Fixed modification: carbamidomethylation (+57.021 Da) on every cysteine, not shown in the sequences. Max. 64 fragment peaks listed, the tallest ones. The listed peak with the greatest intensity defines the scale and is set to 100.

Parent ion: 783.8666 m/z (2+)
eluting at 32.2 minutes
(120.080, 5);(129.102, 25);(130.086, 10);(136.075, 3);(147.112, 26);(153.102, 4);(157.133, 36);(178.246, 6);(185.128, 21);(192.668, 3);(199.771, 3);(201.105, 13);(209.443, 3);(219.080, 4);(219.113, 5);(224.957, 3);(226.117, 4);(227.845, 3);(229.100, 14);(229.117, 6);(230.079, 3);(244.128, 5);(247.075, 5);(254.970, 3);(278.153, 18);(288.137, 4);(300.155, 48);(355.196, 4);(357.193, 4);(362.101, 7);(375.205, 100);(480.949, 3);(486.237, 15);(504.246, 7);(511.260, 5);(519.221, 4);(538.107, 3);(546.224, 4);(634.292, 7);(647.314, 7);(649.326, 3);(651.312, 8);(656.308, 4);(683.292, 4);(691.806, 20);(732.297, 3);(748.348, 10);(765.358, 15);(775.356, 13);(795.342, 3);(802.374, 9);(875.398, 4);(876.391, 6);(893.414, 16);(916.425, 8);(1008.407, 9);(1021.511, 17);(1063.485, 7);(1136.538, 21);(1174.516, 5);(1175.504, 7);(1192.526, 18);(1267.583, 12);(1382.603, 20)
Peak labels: y(1) at 147.112, y(2) at 278.153, y(3) at 375.205, y(4) at 504.246, y(5) at 651.312, y(6) at 765.358, y(7) at 893.414, y(8) at 1021.511, y(8) 2+ at 511.260, y(9) at 1136.538, y(10) at 1267.583, y(10) 2+ at 634.292, y(11) at 1382.603, y(11) 2+ at 691.806, y(12) 2+ at 748.348, b(2) at 185.128, b(3) at 300.155, b(5) at 546.224, b(7) at 802.374, b(8) at 916.425, b(9) at 1063.485, b(10) at 1192.526, y(1)-H2O at 129.102, y(1)-NH3 at 130.086, y(3)-H2O at 357.193, y(4)-H2O at 486.237, y(7)-H2O at 875.398, y(7)-NH3 at 876.391, y(11)-NH3 2+ at 683.292, b(6)-H2O at 656.308, b(10)-H2O at 1174.516, b(10)-NH3 at 1175.504, a(2) at 157.133, prec-NH3 2+ at 775.356, internal-PM-CO at 201.105, internal-DM-CO at 219.080, internal-PM at 229.100, internal-LD at 229.117, internal-DK at 244.128, internal-DM at 247.075, internal-DMD at 362.101, internal-QNFE at 519.221, imm(F) at 120.080
Peptide: ALDMDKQNFEPMK (firm, 99%)
Formula: C67H107N17O22S2; Calculated mass: 1565.7218 Da; Matched intensity: 88%; Cleavages seen: 12 of 12; Precursor neutral mass: 1565.719 Da; Residues the ladder does not order: none

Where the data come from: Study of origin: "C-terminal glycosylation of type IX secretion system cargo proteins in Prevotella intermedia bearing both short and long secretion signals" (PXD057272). This one is from Prevotella intermedia ATCC 25611 = DSM 20706. Recorded for this sample: strain: ATCC 25611; medium: brain-heart infusion and tryptic soy broth with hemin, vitamin K and cysteine; time: 24 h growth. The proteins were cleaved with trypsin. The measurements used Orbitrap Fusion Lumos as the mass spectrometer and HCD for fragmentation.